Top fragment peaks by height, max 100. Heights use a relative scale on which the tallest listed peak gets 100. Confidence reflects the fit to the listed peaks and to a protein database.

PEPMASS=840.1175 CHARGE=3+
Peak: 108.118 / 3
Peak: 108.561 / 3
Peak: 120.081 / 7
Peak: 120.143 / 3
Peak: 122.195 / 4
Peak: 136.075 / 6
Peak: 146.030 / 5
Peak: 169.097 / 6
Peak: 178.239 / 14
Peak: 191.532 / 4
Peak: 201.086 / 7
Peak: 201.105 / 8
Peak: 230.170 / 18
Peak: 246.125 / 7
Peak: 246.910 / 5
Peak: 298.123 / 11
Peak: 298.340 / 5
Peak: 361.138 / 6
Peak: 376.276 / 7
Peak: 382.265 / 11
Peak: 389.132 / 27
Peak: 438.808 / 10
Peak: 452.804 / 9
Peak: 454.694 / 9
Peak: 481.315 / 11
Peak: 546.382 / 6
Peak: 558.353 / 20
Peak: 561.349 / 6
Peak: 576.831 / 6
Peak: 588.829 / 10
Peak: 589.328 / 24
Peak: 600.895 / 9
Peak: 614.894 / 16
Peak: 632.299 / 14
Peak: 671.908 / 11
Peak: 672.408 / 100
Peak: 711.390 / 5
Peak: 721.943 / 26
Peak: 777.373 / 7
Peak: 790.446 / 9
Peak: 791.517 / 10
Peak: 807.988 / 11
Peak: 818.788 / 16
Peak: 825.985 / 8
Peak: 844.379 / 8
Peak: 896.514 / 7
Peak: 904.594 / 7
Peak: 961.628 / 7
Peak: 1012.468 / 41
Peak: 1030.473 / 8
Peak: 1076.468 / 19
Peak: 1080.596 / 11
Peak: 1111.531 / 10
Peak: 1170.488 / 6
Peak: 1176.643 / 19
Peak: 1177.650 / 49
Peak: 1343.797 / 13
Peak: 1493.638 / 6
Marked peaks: 672.408 -> b(9)(2+), 1012.468 -> y(10)-CH4SO, 721.943 -> b(10)(2+), 558.353 -> b(7)(2+), 1076.468 -> y(10), 230.170 -> tag ion, 614.894 -> b(8)(2+), 818.788 -> parent-CH4SO(3+), 632.299 -> y(6)-CH4SO, 1343.797 -> b(9), 481.315 -> b(5)(2+), 1111.531 -> y(11)-CH4SO, 791.517 -> b(3), 454.694 -> y(8)(2+), 452.804 -> b(4)(2+), 844.379 -> y(8)-CH4SO, 904.594 -> b(4), 120.081 -> imm. F, 961.628 -> b(5)
Match: [TMT6plex]-K[TMT6plex]GFIGPGIDVPAPDM[Oxidation]STGER
Conf.: 0.90
Elemental formula: C105[13C]8H182N26[15N]2O34S | Theoretical neutral mass: 2517.3303 Da | Precursor error: +0.1 ppm | Neutral mass: 2517.331 Da

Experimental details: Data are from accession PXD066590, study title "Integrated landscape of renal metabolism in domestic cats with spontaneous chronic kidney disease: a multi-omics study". The sample was taken from Felis catus. Conditions of this sample: material: kidney medulla. The proteins underwent trypsin digestion. Tandem mass spectra were obtained on Orbitrap Fusion Lumos.